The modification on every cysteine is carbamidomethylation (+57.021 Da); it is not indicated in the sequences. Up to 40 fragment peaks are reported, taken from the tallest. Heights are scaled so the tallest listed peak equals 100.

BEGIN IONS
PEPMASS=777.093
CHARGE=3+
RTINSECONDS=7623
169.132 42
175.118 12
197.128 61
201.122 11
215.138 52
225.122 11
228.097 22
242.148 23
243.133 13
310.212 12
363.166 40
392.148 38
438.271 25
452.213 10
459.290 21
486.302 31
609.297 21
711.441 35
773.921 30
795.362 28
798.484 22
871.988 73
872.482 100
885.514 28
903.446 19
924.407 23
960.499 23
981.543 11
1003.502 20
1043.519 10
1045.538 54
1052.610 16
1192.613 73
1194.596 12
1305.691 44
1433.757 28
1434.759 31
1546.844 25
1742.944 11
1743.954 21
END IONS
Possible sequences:
#1 ELSSAVPVLQLFCSSPKPTLR	99%
Modified residues: only the fixed ones; Theoretical neutral mass: 2328.2512 Da; Share of listed intensity explained: 65%; Bonds covered: 12 of 20; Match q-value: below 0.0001; Neutral mass: 2328.257 Da; Order not fixed by the main ion series: E1-L2, S3-V6, P7-V8, P16-K17, P18-L20
Labelled peaks: 169.13 VP-CO internal | 175.12 y1+ | 197.13 VP internal | 201.12 LS internal | 215.14 a2+ | 225.12 b2-H2O+ | 242.15 LQ internal | 243.13 b2+ | 310.21 PVL internal | 438.27 PVLQ internal | 486.30 y4+ | 711.44 y6+ | 773.92 y13++ | 798.48 y7+ | 871.99 y15++ | 885.51 y8+ | 1045.54 y9+ | 1192.61 y10+ | 1305.69 y11+ | 1433.76 y12+ | 1434.76 y12+ isotope | 1546.84 y13+ | 1742.94 y15+ | 1743.95 y15+ isotope

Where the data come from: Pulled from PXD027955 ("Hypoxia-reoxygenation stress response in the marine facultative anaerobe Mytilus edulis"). This one is from Mytilus edulis. Conditions of this sample: material: digestive gland mitochondria; extract: phosphoprotein enrichment; treatment: hypoxia-reoxygenation (10 min anoxia, 15 min reoxygenation). Cleavage enzyme: trypsin. The spectra were recorded on Q Exactive.